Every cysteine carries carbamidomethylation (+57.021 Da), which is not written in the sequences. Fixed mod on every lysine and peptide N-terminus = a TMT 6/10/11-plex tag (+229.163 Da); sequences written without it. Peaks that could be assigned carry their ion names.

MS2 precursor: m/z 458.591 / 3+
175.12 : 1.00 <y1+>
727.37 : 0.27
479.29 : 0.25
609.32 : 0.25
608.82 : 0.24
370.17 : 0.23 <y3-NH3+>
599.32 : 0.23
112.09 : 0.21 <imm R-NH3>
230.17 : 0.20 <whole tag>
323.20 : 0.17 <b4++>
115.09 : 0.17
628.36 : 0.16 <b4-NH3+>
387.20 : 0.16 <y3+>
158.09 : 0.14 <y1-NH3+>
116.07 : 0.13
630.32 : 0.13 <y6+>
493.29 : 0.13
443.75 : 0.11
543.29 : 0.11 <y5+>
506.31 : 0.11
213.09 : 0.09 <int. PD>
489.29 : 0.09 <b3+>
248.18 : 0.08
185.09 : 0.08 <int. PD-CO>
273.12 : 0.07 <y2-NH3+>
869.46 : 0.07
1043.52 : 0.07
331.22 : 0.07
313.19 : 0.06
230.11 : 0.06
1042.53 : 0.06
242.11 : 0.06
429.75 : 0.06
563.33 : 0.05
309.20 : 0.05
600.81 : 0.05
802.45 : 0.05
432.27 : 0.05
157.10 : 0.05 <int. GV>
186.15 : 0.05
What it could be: {"ATSRVSGVPDR": 0.90}
Modified residues: only the fixed ones
Monoisotopic mass: 1372.7626 Da
Cleavages seen: 6 of 10
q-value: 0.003
Source protein: Ig lamda chain variable region (A0A6B9SBR2)
Protein positions: 55-65
Species: Bos taurus
Measured neutral mass: 1372.751 Da

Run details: This one is from Bos taurus. The study asks how the plasma proteome of dairy cows changes during the transition from late pregnancy to early lactation, and whether it differs between over-conditioned (high body condition score) and normal cows. Plasma from 5 cows per group at days -49, +7 and +21 relative to calving was measured by TMT 10plex quantitative proteomics, with a pooled internal standard in each plex. Sample conditions: strain: Holstein; material: blood plasma. Proteins were digested with trypsin. The measurements were made on Q Exactive Plus.